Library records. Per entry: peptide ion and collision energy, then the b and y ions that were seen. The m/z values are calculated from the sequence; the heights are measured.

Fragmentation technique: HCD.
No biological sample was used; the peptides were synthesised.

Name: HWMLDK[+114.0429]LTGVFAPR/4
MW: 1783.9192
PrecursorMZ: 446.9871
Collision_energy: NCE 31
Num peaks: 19
136.589 30 y2++
175.119 150 y1+
245.642 200 y4++
272.172 649 y2+
324.146 210 b2+
343.209 490 y3+
455.186 120 b3+
490.277 999 y4+
519.763 30 b7++
568.270 80 b4+
570.287 20 b8++
598.798 140 b9++
646.367 100 y6+
648.332 40 b10++
683.297 130 b5+
747.415 70 y7+
860.499 30 y8+
925.435 50 b6+
1038.519 40 b7+

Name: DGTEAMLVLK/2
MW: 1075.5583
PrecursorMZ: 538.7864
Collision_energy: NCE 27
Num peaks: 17
147.113 270 y1+
173.056 120 b2+
260.197 340 y2+
274.103 280 b3+
359.265 200 y3+
402.238 30 y7++
403.146 30 b4+
452.762 210 y8++
472.349 170 y4+
474.183 40 b5+
603.390 380 y5+
605.224 30 b6+
674.427 999 y6+
718.308 40 b7+
803.470 809 y7+
817.376 20 b8+
904.517 120 y8+

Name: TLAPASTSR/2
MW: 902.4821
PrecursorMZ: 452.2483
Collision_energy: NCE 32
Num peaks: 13
175.119 110 y1+
215.139 549 b2+
262.151 10 y2+
286.176 60 b3+
309.664 430 y6++
345.182 40 y7++
363.199 30 y3+
450.231 230 y4+
521.268 330 y5+
618.321 999 y6+
642.346 20 b7+
689.358 599 y7+
802.442 10 y8+

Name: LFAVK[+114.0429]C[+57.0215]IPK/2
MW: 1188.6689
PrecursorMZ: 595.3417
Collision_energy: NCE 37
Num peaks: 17
147.113 160 y1+
244.166 999 y2+
261.160 779 b2+
332.197 320 b3+
357.250 130 y3+
380.213 30 y5++
429.747 100 y6++
431.265 20 b4+
465.265 60 y7++
517.280 350 y4+
538.800 40 y8++
673.403 20 b5+
759.418 450 y5+
833.434 70 b6+
858.487 250 y6+
929.524 490 y7+
1076.592 90 y8+

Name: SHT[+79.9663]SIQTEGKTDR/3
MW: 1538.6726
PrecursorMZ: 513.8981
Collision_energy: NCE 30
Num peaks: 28
175.119 230 y1+
225.098 999 b2+
260.148 30 y4++
288.659 280 y5++
303.618 10 b5++
353.180 50 y6++
367.647 40 b6++
391.194 300 y3+
403.704 190 y7++
406.112 70 b3+
418.171 60 b7++
467.733 180 y8++
493.144 60 b4+
519.289 110 y4+
524.275 110 y9++
567.791 400 y10++
576.310 809 y5+
606.228 180 b5+
658.298 80 y11++
683.288 50 b12++
705.353 310 y6+
726.828 20 y12++
734.287 170 b6+
806.400 509 y7+
835.335 30 b7+
934.459 140 y8+
1021.399 10 b9+
1134.575 30 y10+

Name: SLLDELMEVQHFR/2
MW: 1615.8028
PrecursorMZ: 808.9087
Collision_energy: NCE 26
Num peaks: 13
201.123 490 b2+
322.187 280 y2+
558.277 230 b5+
587.305 480 y4+
652.309 350 y10++
671.361 280 b6+
708.851 999 y11++
802.401 340 b7+
815.416 669 y6+
946.456 909 y7+
1059.540 509 y8+
1188.583 270 y9+
1303.610 649 y10+

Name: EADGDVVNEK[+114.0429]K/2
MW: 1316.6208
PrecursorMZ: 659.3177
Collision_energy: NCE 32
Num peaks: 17
147.113 90 y1+
201.087 110 b2+
316.114 30 b3+
389.251 360 y2+
488.162 90 b5+
518.293 180 y3+
559.278 30 y9++
587.231 60 b6+
594.796 30 y10++
632.336 799 y4+
686.299 20 b7+
731.405 999 y5+
830.473 400 y6+
945.500 150 y7+
1002.521 250 y8+
1117.548 370 y9+
1188.585 30 y10+

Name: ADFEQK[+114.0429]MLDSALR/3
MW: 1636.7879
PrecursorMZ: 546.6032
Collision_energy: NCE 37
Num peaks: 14
175.119 300 y1+
187.071 190 b2+
288.203 70 y2+
334.140 60 b3+
359.240 100 y3+
446.272 759 y4+
463.182 50 b4+
561.299 999 y5+
591.241 60 b5+
674.383 699 y6+
805.424 539 y7+
833.379 60 b6+
1047.562 140 y8+
1175.620 60 y9+

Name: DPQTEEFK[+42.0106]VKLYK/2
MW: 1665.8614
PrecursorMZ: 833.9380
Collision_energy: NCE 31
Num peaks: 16
147.113 390 y1+
213.087 70 b2+
310.176 659 y2+
341.146 280 b3+
423.260 160 y3+
442.193 120 b4+
551.355 420 y4+
650.424 140 y5+
776.424 999 y12++
820.529 130 y6+
967.598 160 y7+
1096.640 300 y8+
1116.521 80 b9+
1225.683 649 y9+
1326.730 789 y10+
1454.789 100 y11+

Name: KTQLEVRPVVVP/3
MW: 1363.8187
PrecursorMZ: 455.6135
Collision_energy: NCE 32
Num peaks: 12
116.071 999 y1+
215.139 40 y2+
230.150 30 b2+
358.208 10 b3+
428.256 30 b7++
476.782 20 b8++
526.317 310 b9++
575.851 460 b10++
600.335 10 b5+
625.385 90 b11++
1051.626 20 b9+
1150.694 40 b10+

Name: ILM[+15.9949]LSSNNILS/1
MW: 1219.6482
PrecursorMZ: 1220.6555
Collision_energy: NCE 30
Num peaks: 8
227.175 120 b2+
374.211 999 b3+
487.295 250 b4+
574.327 220 b5+
661.359 40 b6+
775.402 100 b7+
889.445 440 b8+
1002.529 400 b9+